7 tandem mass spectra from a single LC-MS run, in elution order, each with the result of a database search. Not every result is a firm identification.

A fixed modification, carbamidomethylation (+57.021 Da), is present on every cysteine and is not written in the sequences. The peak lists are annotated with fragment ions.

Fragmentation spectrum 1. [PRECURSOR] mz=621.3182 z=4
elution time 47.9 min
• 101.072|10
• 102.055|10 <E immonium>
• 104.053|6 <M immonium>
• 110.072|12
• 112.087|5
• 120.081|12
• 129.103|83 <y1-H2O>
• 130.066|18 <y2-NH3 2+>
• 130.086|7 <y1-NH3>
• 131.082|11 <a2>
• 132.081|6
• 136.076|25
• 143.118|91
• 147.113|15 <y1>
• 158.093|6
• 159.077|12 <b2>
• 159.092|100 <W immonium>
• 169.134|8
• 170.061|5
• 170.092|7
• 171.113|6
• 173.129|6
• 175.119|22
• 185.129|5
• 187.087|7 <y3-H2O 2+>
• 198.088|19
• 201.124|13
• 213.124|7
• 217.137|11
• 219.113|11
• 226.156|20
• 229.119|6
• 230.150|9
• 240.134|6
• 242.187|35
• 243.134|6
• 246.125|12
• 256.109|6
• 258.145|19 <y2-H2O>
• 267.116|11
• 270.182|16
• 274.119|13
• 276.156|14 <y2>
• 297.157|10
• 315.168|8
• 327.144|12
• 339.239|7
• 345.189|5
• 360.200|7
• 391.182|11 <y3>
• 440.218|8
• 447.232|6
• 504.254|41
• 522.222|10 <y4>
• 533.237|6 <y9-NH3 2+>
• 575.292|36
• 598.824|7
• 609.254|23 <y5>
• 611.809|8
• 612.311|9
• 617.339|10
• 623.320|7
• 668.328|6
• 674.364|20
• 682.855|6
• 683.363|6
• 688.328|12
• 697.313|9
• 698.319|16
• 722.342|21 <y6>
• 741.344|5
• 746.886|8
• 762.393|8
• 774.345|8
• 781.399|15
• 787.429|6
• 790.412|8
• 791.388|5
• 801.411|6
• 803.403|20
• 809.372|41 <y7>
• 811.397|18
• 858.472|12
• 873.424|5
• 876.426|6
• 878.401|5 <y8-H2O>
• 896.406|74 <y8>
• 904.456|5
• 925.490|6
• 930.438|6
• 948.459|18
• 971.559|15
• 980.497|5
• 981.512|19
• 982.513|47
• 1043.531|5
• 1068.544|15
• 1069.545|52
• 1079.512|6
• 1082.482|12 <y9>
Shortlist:
- ASQ(+0.98)KALKEKEKASWSSLSMDEK: 85%
- ASQKALKEKEKASWSSLSMDEK as its M+1 isotope: 5%
Either deamidation, or the instrument picked a heavier isotope.
Species: Homo sapiens
Precursor neutral mass: 2481.244 Da
Residues the ladder does not order: A1-S2, Q3-S13

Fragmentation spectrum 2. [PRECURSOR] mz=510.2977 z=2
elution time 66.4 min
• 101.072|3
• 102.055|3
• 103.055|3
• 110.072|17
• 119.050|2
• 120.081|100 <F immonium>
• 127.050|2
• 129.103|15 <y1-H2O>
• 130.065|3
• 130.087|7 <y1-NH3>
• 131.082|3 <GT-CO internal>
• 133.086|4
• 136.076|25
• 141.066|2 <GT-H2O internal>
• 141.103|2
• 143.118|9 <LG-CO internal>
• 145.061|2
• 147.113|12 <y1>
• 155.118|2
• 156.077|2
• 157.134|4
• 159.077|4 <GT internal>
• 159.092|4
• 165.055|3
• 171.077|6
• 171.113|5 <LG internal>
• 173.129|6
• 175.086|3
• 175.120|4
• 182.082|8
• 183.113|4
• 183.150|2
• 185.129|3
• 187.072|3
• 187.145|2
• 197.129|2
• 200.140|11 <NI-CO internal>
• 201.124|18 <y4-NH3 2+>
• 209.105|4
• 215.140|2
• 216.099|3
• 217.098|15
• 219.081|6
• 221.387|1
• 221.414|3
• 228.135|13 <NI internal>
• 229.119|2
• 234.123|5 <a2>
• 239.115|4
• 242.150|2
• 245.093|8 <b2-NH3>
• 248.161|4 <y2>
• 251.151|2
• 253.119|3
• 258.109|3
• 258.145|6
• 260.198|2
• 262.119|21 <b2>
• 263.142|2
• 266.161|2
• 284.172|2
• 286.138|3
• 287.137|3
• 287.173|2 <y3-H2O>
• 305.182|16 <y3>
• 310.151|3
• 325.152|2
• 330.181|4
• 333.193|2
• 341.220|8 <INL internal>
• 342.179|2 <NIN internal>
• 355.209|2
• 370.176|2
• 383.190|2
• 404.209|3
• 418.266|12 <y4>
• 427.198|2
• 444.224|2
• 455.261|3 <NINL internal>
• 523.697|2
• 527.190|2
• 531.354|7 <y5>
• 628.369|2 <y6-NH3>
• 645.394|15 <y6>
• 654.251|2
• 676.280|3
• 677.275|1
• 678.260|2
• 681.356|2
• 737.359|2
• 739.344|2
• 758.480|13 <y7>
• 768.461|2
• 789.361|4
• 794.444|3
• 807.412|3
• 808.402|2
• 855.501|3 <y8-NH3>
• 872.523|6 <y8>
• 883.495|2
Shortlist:
- FNINLLGTK: 99%
Species: Homo sapiens
Precursor neutral mass: 1018.581 Da
Residues the ladder does not order: none

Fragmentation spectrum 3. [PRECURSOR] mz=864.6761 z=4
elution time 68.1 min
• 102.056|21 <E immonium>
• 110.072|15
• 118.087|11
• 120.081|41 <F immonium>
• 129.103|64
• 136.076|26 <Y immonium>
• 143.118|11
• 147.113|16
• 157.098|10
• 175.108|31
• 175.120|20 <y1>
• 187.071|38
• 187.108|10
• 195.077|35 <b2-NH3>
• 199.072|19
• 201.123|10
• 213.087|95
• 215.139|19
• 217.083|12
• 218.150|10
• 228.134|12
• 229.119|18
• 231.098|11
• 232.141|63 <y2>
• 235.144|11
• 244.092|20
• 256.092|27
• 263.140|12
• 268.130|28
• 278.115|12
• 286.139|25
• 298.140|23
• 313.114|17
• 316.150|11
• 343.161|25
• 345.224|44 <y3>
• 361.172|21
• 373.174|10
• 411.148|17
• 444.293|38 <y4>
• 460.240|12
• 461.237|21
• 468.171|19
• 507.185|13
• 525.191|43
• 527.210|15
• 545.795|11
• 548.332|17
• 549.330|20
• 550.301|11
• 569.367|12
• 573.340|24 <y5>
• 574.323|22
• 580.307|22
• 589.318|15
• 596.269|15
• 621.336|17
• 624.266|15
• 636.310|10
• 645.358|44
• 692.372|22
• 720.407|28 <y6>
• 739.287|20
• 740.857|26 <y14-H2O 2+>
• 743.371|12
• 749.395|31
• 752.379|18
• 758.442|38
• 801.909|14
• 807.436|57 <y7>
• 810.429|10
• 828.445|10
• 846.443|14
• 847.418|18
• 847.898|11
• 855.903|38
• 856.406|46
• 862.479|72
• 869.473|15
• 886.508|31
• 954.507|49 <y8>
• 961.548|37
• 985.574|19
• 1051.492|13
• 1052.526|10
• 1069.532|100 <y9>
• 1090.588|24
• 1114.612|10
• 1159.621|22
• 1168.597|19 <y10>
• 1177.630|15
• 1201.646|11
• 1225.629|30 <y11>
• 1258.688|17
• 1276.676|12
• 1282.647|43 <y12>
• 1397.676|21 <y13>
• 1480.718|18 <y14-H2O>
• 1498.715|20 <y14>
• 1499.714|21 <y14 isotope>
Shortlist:
- NPQDYKKPIQEVLKEM(+15.99)TDGGVDFSFEVIGR: 90%
Precursor neutral mass: 3454.675 Da
Residues the ladder does not order: N1-M16

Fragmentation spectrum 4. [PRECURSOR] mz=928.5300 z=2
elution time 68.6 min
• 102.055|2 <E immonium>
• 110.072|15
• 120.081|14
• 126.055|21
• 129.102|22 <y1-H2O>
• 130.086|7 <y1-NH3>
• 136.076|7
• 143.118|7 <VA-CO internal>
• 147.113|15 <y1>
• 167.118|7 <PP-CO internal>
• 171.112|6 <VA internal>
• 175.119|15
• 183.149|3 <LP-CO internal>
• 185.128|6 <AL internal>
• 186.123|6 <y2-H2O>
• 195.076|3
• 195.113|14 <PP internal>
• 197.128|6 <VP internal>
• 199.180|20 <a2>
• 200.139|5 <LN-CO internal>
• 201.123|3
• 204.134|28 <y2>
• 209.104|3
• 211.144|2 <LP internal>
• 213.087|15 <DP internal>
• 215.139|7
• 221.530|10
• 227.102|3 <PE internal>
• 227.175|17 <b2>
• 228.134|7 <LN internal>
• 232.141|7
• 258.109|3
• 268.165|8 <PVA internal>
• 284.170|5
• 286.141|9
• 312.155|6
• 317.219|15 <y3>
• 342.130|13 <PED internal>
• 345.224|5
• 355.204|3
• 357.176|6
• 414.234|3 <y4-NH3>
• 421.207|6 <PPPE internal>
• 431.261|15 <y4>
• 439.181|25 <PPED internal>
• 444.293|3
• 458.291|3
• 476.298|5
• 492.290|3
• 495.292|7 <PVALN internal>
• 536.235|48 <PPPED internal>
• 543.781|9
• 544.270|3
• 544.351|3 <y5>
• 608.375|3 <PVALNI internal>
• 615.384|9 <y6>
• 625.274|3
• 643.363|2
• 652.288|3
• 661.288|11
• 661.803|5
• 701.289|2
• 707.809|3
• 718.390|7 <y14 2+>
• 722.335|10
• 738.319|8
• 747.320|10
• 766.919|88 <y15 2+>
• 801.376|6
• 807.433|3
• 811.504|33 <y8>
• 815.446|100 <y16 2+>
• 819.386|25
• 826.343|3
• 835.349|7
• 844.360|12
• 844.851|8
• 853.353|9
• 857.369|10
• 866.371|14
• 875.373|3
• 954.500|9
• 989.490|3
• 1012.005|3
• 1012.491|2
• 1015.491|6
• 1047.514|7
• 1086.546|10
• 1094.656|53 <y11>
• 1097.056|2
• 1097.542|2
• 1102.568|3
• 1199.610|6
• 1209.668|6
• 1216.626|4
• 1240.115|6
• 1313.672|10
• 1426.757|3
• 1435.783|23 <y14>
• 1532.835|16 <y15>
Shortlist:
- ILPPPEDPSVPVALNIGK: 99%
Species: Homo sapiens
Precursor neutral mass: 1855.045 Da
Residues the ladder does not order: P5-D7, P8-V10, P11-V12

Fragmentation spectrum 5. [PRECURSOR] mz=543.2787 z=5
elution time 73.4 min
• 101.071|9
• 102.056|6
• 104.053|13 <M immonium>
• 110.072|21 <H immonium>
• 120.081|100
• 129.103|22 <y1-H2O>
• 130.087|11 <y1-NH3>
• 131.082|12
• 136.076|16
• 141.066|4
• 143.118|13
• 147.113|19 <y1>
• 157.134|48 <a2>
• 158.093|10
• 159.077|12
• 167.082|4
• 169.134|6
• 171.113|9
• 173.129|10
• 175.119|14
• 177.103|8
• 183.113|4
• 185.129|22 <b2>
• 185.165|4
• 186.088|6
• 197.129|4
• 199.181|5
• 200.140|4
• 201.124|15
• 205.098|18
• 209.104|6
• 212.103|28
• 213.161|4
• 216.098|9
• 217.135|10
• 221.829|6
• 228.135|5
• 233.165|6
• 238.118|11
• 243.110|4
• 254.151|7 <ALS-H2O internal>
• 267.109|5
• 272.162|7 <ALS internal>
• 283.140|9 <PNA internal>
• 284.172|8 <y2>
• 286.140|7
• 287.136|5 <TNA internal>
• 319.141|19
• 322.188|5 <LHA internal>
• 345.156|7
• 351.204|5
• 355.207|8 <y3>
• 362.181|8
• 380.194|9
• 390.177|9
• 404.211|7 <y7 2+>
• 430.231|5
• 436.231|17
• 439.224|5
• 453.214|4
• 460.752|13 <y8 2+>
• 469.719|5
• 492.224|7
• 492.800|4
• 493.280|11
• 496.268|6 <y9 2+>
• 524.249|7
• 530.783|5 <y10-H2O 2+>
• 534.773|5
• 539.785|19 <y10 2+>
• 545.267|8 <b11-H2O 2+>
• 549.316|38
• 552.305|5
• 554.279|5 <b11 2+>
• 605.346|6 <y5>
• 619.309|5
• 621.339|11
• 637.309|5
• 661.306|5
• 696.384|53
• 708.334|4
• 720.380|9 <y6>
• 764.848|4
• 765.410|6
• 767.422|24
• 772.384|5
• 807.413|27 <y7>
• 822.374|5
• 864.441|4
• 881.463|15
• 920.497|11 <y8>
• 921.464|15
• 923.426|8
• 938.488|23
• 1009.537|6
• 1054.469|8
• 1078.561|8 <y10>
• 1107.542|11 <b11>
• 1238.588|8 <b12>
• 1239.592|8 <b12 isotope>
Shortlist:
- ALTNAVAHVDDMPNALSALSDLHAHK as its M+1 isotope: 90%
Species: Homo sapiens
Precursor neutral mass: 2711.357 Da (M+1 peak)
Residues the ladder does not order: A1-L2, T3-D11, P13-L16, L22-H23

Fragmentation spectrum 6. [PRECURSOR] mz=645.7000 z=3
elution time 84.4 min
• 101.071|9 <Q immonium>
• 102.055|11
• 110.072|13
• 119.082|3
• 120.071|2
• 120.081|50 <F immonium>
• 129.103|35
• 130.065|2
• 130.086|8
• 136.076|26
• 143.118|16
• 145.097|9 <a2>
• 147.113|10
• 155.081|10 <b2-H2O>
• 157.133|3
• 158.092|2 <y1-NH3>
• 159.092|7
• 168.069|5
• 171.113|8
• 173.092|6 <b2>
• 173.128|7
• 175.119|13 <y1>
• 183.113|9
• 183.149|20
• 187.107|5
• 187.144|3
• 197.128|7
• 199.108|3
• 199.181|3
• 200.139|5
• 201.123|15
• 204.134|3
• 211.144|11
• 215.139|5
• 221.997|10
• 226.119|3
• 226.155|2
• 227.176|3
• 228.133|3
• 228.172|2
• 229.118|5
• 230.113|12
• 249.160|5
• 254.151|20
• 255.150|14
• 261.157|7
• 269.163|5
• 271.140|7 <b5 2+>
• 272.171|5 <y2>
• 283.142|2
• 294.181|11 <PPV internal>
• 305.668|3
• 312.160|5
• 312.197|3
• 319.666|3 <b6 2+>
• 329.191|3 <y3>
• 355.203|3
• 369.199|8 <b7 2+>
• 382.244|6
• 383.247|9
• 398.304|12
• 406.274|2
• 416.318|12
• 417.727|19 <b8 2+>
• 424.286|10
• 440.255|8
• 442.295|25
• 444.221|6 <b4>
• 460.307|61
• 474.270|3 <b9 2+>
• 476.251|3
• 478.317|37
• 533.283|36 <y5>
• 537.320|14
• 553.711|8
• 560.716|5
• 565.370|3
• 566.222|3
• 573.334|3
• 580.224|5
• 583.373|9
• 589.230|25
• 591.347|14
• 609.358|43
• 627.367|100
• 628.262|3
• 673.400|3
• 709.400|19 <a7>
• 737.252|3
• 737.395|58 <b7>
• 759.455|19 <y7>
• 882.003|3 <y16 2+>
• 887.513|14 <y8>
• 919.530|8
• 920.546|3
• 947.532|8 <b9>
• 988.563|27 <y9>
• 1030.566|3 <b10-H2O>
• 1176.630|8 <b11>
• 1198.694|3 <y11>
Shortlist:
- TADRPPVPITQILGFGPR: 99%
Species: Homo sapiens
Precursor neutral mass: 1934.078 Da
Residues the ladder does not order: T1-A2, D3-R4, G14-F15

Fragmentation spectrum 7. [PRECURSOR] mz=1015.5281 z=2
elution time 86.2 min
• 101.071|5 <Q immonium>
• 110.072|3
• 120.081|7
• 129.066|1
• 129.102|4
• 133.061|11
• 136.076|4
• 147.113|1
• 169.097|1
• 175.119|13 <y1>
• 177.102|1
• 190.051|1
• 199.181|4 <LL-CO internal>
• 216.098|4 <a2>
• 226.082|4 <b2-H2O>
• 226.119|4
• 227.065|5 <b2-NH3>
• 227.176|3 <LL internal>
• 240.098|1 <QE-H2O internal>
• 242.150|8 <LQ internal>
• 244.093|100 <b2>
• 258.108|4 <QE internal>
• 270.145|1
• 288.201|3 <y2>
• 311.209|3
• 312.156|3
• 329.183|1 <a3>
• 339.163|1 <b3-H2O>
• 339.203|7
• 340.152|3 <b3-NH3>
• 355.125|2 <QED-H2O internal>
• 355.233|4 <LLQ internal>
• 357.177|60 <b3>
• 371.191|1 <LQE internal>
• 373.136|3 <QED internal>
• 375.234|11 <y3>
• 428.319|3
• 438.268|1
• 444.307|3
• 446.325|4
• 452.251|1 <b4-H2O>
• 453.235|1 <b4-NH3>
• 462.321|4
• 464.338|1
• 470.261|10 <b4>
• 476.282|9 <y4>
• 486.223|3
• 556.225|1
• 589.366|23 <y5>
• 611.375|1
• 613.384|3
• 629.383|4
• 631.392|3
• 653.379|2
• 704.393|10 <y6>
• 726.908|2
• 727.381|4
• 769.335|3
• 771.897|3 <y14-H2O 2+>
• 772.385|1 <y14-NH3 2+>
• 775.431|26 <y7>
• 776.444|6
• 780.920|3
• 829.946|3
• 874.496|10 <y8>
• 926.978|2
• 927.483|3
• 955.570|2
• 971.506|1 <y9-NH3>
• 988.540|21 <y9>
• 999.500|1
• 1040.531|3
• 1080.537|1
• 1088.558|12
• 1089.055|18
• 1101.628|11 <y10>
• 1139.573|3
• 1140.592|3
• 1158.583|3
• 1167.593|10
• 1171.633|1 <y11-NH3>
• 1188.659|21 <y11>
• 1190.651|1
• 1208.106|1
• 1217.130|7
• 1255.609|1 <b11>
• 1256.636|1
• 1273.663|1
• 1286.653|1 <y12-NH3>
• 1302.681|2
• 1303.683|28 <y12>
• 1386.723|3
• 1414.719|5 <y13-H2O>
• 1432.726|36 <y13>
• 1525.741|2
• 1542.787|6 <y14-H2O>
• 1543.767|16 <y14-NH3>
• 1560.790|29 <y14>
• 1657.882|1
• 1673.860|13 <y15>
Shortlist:
- NQ(+0.98)LLQEDSLNVADLTSLR: 55%
- N(+0.98)QLLQEDSLNVADLTSLR: 40%
These differ only in where the modification sits.
Species: Homo sapiens
Precursor neutral mass: 2029.042 Da

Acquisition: Biological source: Homo sapiens. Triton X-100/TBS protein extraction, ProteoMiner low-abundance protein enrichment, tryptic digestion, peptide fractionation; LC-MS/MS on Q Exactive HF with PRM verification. For these spectra the fragmentation method was HCD.